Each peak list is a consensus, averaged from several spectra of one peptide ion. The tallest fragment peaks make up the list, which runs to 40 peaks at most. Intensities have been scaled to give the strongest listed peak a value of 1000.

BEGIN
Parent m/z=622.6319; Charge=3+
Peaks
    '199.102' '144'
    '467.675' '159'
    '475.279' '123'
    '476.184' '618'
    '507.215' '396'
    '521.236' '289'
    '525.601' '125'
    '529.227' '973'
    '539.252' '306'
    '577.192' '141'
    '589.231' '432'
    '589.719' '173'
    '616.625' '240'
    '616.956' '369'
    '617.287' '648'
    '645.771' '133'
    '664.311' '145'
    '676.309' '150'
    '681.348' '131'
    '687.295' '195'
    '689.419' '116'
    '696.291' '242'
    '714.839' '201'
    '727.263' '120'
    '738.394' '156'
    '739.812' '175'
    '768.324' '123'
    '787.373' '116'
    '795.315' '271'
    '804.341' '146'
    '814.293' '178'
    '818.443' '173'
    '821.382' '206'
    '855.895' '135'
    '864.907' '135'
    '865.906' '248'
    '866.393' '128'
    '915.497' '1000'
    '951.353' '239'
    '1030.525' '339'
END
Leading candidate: HSAAATHC[+57.0215]DPELTSQLK (prob. 0.99)
PTMs: carbamidomethylation on C8
Calculated monoisotopic mass: 1864.8738 Da
Explained intensity: 67%
Cleavages seen: 12 of 16
Residues the ladder does not order: Q15-K17
Explained peaks:
y4: 475.279
y6: 689.419
y7: 818.443
y8: 915.497
y9: 1030.525
y11^2: 664.311
y12^2: 714.839
y15^2: 821.382
y16^2: 864.907
b6: 539.252
b7: 676.309
b9: 951.353
b9^2: 476.184
b11^2: 589.231
b12^2: 645.771
b13^2: 696.291
b14^2: 739.812
y16-H2O^2: 855.895
b6-H2O: 521.236
b13-H2O^2: 687.295
b15-NH3^2: 795.315
p-H2O^3: 616.625
p-NH3^3: 616.956
p-NH3^3 M+1: 617.287

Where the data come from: Sample origin: Zea mays. Fragmentation technique: CID.